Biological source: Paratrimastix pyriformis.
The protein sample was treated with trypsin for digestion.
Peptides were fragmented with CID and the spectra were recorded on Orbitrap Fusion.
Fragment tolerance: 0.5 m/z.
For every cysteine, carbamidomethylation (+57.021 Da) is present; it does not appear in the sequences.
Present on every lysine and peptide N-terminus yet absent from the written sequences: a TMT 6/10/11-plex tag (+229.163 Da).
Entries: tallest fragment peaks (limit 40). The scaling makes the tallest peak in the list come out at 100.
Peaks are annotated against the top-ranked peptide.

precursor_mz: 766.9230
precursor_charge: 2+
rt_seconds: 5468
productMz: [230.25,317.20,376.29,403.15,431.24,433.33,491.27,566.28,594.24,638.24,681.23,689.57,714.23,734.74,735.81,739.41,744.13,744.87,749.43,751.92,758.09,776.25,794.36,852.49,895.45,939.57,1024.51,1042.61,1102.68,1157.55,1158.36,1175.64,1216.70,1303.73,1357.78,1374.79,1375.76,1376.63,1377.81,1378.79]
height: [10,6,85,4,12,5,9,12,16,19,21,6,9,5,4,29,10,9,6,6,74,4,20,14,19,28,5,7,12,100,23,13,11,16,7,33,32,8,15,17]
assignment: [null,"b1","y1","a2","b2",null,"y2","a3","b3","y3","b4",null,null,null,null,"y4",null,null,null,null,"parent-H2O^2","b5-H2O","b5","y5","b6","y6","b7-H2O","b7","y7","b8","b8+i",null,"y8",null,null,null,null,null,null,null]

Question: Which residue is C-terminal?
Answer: It is lysine (K).

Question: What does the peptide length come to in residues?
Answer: Residues: 9.

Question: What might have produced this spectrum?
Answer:
1. SNYSLTFDK 0.99

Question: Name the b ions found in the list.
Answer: b1, b2, b3, b4, b5, b6, b7 and b8.

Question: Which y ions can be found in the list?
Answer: y1, y2, y3, y4, y5, y6, y7 and y8.

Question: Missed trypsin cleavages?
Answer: No, none.

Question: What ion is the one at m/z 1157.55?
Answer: m/z 1157.55 is due to b8, that is, the first 8 residues (SNYSLTFD), charge 1+.